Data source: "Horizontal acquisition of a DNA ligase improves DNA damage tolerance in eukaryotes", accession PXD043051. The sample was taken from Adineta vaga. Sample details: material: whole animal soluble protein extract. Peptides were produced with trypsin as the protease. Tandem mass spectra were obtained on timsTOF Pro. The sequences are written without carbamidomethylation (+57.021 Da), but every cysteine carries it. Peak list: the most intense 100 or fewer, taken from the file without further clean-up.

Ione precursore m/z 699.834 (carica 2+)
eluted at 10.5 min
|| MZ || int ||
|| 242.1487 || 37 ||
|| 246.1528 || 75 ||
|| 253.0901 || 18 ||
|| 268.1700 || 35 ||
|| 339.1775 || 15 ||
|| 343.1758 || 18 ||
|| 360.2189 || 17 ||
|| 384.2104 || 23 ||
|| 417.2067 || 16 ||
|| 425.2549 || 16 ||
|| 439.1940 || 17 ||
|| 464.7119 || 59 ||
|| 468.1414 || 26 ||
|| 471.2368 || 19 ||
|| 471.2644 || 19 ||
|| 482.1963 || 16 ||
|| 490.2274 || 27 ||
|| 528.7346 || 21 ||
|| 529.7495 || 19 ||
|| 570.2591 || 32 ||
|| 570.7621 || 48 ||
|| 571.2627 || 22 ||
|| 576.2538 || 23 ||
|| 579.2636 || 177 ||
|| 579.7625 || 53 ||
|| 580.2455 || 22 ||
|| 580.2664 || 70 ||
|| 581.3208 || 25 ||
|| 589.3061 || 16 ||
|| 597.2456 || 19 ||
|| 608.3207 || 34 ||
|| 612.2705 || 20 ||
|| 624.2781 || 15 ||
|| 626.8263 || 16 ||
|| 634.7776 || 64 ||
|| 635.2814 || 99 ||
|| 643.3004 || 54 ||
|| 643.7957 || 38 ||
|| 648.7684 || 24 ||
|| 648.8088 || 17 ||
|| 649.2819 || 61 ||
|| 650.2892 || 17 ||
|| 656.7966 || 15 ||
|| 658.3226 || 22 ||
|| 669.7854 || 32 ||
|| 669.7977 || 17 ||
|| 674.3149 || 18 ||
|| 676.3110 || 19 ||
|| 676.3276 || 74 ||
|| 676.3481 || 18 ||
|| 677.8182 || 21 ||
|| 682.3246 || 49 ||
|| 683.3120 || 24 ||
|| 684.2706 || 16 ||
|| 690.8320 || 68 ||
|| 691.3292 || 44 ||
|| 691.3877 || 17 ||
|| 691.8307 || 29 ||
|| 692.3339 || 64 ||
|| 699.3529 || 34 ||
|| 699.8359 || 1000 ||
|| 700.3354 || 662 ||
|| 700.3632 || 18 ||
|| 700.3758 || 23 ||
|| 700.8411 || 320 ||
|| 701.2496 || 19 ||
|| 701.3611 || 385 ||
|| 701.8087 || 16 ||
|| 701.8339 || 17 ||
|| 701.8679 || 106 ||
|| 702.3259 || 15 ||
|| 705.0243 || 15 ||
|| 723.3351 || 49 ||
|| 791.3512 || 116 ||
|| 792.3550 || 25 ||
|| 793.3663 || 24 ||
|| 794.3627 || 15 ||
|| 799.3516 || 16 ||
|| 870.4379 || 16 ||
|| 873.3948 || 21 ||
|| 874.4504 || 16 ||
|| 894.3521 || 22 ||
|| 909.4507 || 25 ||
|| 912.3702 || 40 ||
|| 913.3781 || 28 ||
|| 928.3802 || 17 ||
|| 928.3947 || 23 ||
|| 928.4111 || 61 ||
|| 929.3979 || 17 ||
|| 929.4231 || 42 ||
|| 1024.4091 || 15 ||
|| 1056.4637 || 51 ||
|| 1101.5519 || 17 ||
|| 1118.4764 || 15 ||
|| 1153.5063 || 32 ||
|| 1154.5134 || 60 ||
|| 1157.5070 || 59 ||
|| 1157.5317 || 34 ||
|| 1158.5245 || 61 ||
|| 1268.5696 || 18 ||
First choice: IQTGAHDSVEDAR
Estimated confidence: 99%
Modified residues: none | Molecular formula: C56H91N19O23 | Share of listed intensity explained: 63% | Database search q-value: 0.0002
Fragment ions: 699.8359 -> p²⁺, 700.3354 -> p²⁺+i, 700.8411 -> p²⁺+2i, 579.2636 -> y11²⁺, 791.3512 -> y7, 635.2814 -> y12-NH3²⁺+i, 246.1528 -> y2, 676.3276 -> y6, 580.2664 -> y11²⁺+2i, 690.8320 -> p-H2O²⁺, 634.7776 -> y12-NH3²⁺, 928.4111 -> y8, 464.7119 -> y8²⁺, 1157.5070 -> y11, 643.3004 -> y12²⁺, 579.7625 -> y11²⁺+i, 1056.4637 -> y10, 723.3351 -> b7, 691.3292 -> p-H2O²⁺+i, 242.1487 -> b2, 608.3207 -> b6, 570.2591 -> y11-H2O²⁺, 1153.5063 -> b11, 691.8307 -> p-H2O²⁺+2i, 490.2274 -> y4, 909.4507 -> b9, 792.3550 -> y7+i, 658.3226 -> y6-H2O, 528.7346 -> y10²⁺, 471.2644 -> b5, 1268.5696 -> y12-NH3, 343.1758 -> y3-H2O, 439.1940 -> internal-HDSV